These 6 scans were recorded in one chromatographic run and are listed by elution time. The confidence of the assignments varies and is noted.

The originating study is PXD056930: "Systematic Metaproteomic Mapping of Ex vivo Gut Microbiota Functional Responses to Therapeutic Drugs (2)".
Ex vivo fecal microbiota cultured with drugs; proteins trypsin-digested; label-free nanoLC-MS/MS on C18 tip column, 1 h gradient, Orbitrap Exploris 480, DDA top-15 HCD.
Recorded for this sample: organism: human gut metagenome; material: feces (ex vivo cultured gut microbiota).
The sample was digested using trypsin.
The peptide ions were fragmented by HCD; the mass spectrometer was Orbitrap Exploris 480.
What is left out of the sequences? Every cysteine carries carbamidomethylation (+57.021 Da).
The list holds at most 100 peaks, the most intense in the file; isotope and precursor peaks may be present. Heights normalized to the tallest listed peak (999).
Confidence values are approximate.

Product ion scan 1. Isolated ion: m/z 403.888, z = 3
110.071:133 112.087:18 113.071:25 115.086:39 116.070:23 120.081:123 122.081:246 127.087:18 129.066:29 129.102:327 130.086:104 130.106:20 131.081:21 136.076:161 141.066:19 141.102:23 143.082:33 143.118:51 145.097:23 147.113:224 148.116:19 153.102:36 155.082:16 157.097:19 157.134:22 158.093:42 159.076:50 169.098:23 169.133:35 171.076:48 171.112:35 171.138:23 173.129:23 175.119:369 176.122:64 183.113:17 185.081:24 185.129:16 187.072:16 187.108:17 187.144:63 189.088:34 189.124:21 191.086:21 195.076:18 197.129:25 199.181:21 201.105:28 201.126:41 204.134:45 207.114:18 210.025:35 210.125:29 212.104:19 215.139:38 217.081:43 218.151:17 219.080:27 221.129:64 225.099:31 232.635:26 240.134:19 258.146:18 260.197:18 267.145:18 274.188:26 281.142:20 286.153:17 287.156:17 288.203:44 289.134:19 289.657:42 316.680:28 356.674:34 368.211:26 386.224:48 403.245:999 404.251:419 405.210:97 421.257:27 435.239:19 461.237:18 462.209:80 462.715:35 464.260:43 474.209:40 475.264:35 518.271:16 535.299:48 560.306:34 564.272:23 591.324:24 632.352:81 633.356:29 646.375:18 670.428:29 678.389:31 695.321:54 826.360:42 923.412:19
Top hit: none found

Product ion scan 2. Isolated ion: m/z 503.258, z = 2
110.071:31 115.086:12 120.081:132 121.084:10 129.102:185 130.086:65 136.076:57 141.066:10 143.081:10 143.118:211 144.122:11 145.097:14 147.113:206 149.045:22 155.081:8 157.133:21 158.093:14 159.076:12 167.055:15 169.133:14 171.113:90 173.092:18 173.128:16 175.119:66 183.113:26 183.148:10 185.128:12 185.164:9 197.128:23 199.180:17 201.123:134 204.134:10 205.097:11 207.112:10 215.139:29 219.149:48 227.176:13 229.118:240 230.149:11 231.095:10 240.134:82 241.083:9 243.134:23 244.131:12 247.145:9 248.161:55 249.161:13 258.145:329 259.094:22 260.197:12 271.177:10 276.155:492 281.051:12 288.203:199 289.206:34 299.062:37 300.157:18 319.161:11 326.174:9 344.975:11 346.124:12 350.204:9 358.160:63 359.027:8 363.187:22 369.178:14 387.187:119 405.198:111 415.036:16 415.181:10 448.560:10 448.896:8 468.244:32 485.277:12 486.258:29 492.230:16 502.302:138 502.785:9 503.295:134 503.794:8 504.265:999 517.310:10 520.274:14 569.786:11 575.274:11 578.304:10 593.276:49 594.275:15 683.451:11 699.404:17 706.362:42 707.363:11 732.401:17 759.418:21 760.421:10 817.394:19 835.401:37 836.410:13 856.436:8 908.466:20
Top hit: GLELTEDTK
Confidence in the match: confident, 98%
Mods: none; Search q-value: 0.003
Fragment matches: y1 147.113, y2 248.161, y3 363.187, y4 492.230, y5 593.276, y6 706.362, y7 835.401, b2 171.113, b3 300.157, y1-H2O 129.102, y1-NH3 130.086, y2-H2O 230.149, y7-H2O 817.394, a2 143.118, int. TED 346.124, a2 13C 144.122, y5 13C 594.275, y6 13C 707.363, y7 13C 836.410

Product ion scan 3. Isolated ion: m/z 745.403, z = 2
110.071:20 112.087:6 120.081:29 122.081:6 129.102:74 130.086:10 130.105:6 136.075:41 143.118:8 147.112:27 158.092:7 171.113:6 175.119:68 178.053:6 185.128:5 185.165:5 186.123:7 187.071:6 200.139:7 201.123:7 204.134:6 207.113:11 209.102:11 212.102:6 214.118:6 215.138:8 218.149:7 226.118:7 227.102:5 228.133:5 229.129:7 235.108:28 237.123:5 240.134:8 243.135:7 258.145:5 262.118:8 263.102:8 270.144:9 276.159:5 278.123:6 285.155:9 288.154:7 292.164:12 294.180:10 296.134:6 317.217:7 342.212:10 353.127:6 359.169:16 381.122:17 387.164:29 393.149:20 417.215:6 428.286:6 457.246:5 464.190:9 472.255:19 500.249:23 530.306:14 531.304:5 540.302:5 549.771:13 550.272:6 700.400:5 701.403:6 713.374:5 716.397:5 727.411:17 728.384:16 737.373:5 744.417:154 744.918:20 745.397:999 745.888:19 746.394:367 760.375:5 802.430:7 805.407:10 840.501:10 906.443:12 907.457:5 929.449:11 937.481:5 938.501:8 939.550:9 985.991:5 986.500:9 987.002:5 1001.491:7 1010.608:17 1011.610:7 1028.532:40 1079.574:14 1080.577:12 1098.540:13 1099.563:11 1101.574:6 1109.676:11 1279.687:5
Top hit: CGYVAVIGRPNVGK
Confidence in the match: leaning, 80%
Fragment matches: y1 147.112, y2 204.134, y7 727.411, y8 840.501, y10 1010.608, y11 1109.676, b3 381.122, y1-H2O 129.102, y1-NH3 130.086, y2-H2O 186.123, a3 353.127, precursor++ 745.397, R-NH3 immonium 112.087, Y immonium 136.075, y1-H2O 13C 130.105, y10 13C 1011.610

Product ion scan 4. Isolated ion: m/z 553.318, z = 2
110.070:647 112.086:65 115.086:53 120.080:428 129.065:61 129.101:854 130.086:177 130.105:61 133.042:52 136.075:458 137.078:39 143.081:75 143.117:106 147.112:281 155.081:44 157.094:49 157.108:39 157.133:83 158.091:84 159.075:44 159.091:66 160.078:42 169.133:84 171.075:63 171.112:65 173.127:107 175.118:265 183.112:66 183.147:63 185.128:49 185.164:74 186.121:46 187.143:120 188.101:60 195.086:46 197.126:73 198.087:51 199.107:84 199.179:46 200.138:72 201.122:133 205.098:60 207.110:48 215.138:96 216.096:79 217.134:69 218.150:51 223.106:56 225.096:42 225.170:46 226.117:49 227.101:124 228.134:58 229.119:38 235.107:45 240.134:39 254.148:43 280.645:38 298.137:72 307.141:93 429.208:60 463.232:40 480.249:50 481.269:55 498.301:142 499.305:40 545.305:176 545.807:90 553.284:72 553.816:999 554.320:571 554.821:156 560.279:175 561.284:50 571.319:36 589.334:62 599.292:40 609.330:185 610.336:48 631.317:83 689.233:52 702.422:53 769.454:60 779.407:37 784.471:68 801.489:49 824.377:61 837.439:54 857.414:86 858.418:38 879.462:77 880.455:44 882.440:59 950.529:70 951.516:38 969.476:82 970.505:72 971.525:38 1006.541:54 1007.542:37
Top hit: KALELAFEGK
Confidence in the match: doubtful, 35%
Fragment matches: y1 147.112, y4 480.249, b2 200.138, y1-H2O 129.101, y1-NH3 130.086, b2-NH3 183.112, F immonium 120.080, y1-H2O 13C 130.105
Further peaks fit a co-eluting peptide: KLVM[Oxidation]TLVPEAPGVCK, charge 3, m/z 553.31; its peaks: y2 307.141, y4 463.232, b5 589.334, b6 702.422, b7 801.489, y8 857.414

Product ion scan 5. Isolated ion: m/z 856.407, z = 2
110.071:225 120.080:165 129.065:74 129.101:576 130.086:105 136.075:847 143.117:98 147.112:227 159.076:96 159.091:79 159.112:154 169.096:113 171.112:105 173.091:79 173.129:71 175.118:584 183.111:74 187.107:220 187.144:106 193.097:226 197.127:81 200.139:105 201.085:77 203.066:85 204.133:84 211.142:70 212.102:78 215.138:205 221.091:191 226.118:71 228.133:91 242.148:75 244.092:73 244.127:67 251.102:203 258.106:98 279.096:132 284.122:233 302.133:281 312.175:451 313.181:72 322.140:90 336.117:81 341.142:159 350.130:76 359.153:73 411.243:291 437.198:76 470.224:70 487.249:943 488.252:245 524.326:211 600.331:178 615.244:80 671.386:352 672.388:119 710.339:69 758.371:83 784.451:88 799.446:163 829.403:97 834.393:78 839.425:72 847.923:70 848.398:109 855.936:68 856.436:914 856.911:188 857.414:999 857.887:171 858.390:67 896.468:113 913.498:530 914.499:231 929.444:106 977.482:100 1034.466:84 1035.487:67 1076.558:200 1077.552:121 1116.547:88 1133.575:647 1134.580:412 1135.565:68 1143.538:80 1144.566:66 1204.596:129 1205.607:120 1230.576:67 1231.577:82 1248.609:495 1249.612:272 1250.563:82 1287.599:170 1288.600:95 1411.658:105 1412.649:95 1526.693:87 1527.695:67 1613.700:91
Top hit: unknown

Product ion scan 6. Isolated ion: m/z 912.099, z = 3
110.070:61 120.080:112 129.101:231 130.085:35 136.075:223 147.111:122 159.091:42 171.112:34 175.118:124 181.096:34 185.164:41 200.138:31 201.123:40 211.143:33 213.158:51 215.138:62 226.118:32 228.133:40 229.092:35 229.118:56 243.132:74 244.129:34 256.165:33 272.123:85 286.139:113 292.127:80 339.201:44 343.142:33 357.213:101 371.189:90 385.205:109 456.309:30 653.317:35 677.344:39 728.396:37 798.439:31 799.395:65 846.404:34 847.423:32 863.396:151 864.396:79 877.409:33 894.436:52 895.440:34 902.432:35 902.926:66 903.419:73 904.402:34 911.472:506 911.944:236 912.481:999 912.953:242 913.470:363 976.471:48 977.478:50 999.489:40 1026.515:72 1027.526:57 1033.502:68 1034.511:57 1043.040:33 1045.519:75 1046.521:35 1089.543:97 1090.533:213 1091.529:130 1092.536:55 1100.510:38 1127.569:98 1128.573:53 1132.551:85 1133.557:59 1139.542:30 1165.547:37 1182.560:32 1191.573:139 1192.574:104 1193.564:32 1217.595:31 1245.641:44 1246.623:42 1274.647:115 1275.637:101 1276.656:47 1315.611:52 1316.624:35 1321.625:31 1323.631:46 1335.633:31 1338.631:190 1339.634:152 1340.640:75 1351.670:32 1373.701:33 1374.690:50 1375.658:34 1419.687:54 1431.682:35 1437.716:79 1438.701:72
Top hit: no confident match